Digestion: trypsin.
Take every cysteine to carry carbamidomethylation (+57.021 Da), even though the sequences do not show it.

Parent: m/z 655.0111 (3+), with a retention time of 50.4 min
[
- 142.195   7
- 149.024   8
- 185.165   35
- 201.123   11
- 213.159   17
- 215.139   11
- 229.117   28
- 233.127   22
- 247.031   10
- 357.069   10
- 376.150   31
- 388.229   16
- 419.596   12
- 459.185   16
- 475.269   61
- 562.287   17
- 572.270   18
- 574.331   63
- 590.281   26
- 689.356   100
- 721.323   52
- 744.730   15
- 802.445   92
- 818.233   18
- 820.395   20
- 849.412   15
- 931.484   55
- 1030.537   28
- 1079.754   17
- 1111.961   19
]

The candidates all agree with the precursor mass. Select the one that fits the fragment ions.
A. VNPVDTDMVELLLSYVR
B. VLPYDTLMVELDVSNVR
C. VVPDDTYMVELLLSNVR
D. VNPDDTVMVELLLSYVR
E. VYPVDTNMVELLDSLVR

Candidate B.

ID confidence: 0.99
Peaks accounted for: 185.165 -> a2, 201.123 -> int VE-28, 213.159 -> b2, 215.139 -> int TL, 229.117 -> int VE, 376.150 -> int PYD, 388.229 -> y3, 475.269 -> y4, 574.331 -> y5, 590.281 -> int PYDTL, 689.356 -> b6, 721.323 -> int PYDTLM, 802.445 -> b7, 931.484 -> y8, 1030.537 -> y9